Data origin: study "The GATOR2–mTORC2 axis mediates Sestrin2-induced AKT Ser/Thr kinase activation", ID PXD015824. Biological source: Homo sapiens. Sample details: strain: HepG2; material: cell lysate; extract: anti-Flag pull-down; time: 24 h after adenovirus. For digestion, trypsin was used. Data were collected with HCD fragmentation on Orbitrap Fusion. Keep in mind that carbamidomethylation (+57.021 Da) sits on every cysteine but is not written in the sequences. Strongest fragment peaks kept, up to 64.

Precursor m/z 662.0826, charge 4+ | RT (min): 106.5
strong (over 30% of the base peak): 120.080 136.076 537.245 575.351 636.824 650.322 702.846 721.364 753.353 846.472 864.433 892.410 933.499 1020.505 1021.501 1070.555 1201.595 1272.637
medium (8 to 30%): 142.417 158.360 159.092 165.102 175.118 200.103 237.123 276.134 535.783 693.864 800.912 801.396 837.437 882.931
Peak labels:
* 175.118 = y1
* 575.351 = y5
* 846.472 = y8
* 933.499 = y9
* 1070.555 = y10
* 535.783 = y10²⁺
* 1201.595 = y11
* 1272.637 = y12
* 636.824 = y12²⁺
* 800.912 = y15²⁺
* 276.134 = b2
* 864.433 = b8-H2O
* 200.103 = internal QA
* 120.080 = imm F
* 136.076 = imm Y
Leading candidate: FQAAYSLTYNTIAMHSGVDTSVLR
Confidence in the match: good, 90%
Other candidates: none
Modifications: none | Formula: C117H181N31O37S | Calculated monoisotopic mass: 2644.2955 Da | Mass error: +2.2 ppm | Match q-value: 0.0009 | Protein's organism: Homo sapiens | Order not fixed by the main ion series: F1-Q2, A3-Y9, N10-I12, G17-D19, T20-L23